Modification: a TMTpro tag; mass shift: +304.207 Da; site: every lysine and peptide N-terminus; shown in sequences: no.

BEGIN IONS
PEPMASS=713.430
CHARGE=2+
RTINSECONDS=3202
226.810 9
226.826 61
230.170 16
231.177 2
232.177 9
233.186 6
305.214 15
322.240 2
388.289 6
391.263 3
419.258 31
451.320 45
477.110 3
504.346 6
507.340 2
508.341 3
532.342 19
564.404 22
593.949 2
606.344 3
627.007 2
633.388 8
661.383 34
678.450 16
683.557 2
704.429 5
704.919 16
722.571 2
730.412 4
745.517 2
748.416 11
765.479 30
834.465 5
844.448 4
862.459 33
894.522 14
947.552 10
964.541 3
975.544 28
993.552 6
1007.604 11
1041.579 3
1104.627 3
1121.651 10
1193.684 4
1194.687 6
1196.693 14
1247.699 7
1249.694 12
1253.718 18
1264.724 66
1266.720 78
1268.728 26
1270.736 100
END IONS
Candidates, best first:
1. NLESNLK, 99%
Elemental formula: C50[13C]14H110N12[15N]4O19; Bonds covered: 6 of 6; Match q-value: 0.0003
Peaks accounted for: whole tag (305.214), a1 (391.263), b1 (419.258), y1 (451.320), a2 (504.346), b2 (532.342), y2 (564.404), a3 (633.388), b3 (661.383), y3 (678.450), p-18(2+) (704.429), p-17(2+) (704.919), b4-18 (730.412), b4 (748.416), y4 (765.479), a5 (834.465), b5-18 (844.448), b5 (862.459), y5 (894.522), a6 (947.552), b6 (975.544), y6 (1007.604)

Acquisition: Proteins were proteolysed with trypsin. The peptides were measured on Orbitrap Fusion Lumos.